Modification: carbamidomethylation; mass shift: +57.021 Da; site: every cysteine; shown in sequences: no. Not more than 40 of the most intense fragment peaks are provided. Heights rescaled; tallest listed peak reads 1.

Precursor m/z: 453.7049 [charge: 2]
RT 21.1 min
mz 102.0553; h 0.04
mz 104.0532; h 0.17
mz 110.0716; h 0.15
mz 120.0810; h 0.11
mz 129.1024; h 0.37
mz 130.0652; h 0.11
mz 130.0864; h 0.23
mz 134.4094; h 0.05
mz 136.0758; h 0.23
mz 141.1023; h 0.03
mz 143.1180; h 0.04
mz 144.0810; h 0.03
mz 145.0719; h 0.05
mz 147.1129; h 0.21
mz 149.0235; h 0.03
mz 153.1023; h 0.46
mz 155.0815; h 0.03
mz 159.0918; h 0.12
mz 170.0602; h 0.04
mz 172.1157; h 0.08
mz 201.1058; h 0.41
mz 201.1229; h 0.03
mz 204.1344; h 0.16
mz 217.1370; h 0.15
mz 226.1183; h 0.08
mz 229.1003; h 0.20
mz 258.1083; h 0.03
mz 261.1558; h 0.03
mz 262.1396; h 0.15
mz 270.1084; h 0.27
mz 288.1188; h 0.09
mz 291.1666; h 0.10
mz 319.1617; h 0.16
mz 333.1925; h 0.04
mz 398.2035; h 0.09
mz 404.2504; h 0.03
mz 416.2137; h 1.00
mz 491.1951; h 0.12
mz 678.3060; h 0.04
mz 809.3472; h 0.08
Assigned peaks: [(147.1129, "y1"), (262.1396, "y2"), (319.1617, "y3"), (416.2137, "y4"), (678.3060, "y6"), (809.3472, "y7"), (229.1003, "b2"), (491.1951, "b4"), (129.1024, "y1-H2O"), (130.0864, "y1-NH3"), (398.2035, "y4-H2O"), (201.1058, "a2"), (155.0815, "internal PG"), (270.1084, "internal DPG"), (104.0532, "imm(M)"), (120.0810, "imm(F)")]
Peptide candidates:
- PMFDPGDK, probability 99%
Calculated mass: 905.3953 Da; Precursor error: -0.1 ppm; Intensity explained: 62%; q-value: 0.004; From protein: Protein KRI1 homolog (Kri1, Q8VDQ9); Neutral mass: 905.395 Da; Residues the ladder does not order: F3-D4

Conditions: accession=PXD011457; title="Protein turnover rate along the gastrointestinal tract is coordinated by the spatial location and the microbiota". The analysed material came from Mus musculus. Epithelial cells were lysed in boiling SDS buffer, digested with LysC by FASP and fractionated by SAX into pH fractions. Mucus samples were prepared by FASP with guanidinium chloride. Analysis was by nanoLC-MS/MS on a Q Exactive. Conditions of this sample: fraction: SAX fraction pH 3. The method of fragmentation was HCD.